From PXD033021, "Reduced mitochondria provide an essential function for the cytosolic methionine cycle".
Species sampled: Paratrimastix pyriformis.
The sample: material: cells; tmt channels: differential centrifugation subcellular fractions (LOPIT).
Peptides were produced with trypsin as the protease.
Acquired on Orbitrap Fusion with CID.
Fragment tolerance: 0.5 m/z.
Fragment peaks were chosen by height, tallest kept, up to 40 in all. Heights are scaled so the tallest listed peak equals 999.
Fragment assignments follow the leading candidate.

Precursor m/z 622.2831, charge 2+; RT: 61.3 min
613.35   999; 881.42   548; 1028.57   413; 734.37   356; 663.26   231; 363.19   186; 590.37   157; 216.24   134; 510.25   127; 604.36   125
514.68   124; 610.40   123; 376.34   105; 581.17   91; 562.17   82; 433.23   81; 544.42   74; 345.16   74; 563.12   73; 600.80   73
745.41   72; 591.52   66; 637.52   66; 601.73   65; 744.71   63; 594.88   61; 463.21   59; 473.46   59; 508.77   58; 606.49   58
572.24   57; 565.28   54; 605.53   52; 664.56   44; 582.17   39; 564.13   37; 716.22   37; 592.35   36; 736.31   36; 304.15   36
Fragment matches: 304.15 -> y2; 433.23 -> y3; 562.17 -> y4; 663.26 -> y5; 734.37 -> y6; 881.42 -> y7; 1028.57 -> y8; 514.68 -> y8^2; 565.28 -> y9^2; 216.24 -> b2; 363.19 -> b3; 510.25 -> b4; 581.17 -> b5; 345.16 -> b3-H2O; 613.35 -> prec-H2O^2; 582.17 -> b5+i
Hits:
- NTFFATEEER 0.99
Modifications: none | Formula: C54H78N14O20 | Theoretical neutral mass: 1242.5517 Da | Error: -0.0 ppm | Matched intensity: 68% | Bond coverage: 8 of 9 | Protein: Tryptophanase (PAPYR_1484, A0ABQ8UYJ3) | Location: 26-35 | Species: Paratrimastix pyriformis | Neutral mass: 1242.552 Da | Residues the ladder does not order: E9-R10